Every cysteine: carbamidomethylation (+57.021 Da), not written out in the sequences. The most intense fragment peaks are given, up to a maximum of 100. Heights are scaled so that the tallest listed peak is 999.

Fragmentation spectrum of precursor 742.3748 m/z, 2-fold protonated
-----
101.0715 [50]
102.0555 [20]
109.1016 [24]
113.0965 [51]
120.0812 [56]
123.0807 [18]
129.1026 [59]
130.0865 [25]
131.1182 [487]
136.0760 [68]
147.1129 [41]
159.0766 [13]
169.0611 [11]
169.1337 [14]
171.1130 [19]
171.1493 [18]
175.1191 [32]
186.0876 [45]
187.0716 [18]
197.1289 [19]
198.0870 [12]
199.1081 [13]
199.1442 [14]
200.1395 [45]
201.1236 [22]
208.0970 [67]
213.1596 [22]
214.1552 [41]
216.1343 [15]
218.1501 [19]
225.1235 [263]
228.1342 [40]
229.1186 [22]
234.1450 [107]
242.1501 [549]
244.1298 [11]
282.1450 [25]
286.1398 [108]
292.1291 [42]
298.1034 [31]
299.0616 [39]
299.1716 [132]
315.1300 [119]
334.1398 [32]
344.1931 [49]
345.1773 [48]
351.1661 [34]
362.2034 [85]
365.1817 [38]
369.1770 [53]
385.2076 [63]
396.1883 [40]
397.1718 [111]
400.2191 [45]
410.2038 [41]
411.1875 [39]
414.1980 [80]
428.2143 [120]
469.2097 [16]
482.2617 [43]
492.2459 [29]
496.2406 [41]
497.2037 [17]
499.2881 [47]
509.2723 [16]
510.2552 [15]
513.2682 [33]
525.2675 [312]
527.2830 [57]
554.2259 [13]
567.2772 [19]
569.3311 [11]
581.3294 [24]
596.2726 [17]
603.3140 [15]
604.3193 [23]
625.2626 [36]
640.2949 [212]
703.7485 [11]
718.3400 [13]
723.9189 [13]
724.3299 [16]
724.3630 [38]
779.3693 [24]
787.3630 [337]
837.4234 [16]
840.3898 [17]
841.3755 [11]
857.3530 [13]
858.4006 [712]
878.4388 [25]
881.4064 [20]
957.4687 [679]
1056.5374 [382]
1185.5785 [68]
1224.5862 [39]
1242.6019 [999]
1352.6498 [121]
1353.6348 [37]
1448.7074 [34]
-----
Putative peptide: LQGEVVAFDYQSK, almost certain, 99%
Mods: none
Precursor error: -0.3 ppm
From protein: Protein LSM12 (LSM12, Q3MHD2)
Protein positions: 25-37
Taxon: Homo sapiens
Residues the ladder does not order: L1-Q2
Assignments: 101.0715 -> imm. Q, 102.0555 -> imm. E, 120.0812 -> imm. F, 129.1026 -> y1-H2O+, 130.0865 -> y1-NH3+, 136.0760 -> imm. Y, 147.1129 -> y1+, 159.0766 -> internal GE-CO, 169.0611 -> internal GE-H2O, 171.1130 -> internal VA, 171.1493 -> internal VV-CO, 186.0876 -> internal QG, 187.0716 -> internal GE, 199.1442 -> internal VV, 201.1236 -> internal EV-CO, 214.1552 -> a2+, 216.1343 -> y2-H2O+, 225.1235 -> b2-NH3+, 229.1186 -> internal EV, 234.1450 -> y2+, 242.1501 -> b2+, 282.1450 -> b3-NH3+, 286.1398 -> internal GEV, 292.1291 -> internal YQ, 299.1716 -> b3+, 315.1300 -> internal QGE, 334.1398 -> internal AFD, 344.1931 -> y3-H2O+, 345.1773 -> y3-NH3+, 362.2034 -> y3+, 385.2076 -> internal GEVV, 400.2191 -> a4+, 410.2038 -> b4-H2O+, 411.1875 -> b4-NH3+, 414.1980 -> internal QGEV, 428.2143 -> b4+, 497.2037 -> internal AFDY, 499.2881 -> a5+, 509.2723 -> b5-H2O+, 510.2552 -> b5-NH3+, 525.2675 -> y4+, 527.2830 -> b5+, 554.2259 -> internal FDYQ, 640.2949 -> y5+, 787.3630 -> y6+, 840.3898 -> y7-H2O+, 841.3755 -> y7-NH3+, 858.4006 -> y7+, 957.4687 -> y8+, 1056.5374 -> y9+, 1185.5785 -> y10+, 1224.5862 -> y11-H2O+, 1242.6019 -> y11+, 1352.6498 -> y12-H2O+, 1353.6348 -> y12-NH3+

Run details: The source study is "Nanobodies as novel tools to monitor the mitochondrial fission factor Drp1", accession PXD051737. The specimen is from Homo sapiens. Sample details: strain: HEK293; material: cell lysate pull-down (bound fraction); extract: nanotrap immunoprecipitation. Enzyme: trypsin. Run on Q Exactive HF. Fragment peaks have been charge-reduced to 1+ wherever their charge could be determined.